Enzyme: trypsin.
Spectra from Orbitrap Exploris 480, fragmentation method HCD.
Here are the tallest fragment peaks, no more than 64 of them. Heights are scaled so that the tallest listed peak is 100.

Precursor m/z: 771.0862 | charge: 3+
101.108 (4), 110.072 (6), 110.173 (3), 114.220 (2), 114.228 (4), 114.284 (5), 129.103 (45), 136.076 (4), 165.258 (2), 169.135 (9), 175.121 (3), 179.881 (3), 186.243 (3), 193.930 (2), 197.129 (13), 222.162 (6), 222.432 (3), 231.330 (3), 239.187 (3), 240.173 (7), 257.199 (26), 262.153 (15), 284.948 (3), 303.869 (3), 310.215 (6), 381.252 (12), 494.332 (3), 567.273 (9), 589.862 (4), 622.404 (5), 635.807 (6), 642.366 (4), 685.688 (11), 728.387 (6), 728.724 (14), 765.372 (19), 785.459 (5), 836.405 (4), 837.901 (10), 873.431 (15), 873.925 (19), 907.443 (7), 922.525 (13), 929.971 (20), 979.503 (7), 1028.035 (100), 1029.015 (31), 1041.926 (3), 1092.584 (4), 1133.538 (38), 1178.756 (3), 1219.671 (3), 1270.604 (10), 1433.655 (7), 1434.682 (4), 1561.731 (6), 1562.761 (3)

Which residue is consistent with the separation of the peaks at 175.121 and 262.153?
Peak-to-peak difference 87.032; matches serine (S), residue mass 87.032.

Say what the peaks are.
1028.035  y19^2
129.103  b2^2
1133.538  y11
257.199  b2
929.971  y17^2
765.372  y7
873.925  y16^2+i
873.431  y16^2
262.153  y2
728.724  y20^3+i
197.129  int PV
381.252  int PVIA
685.688  y19^3
837.901  y15^2
1270.604  y12
169.135  int PV-28
567.273  y11^2
979.503  y18^2
240.173  b2-17
907.443  y9
1433.655  y13
728.387  y20^3
310.215  b6-18^2
635.807  y12^2
110.072  imm H
1561.731  y14
589.862  b10^2
101.108  a1
136.076  imm Y
836.405  y8
175.121  y1
239.187  b2-18

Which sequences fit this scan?
KKPVIAIQYHPEAAPGPHDSR
Certainty: 0.99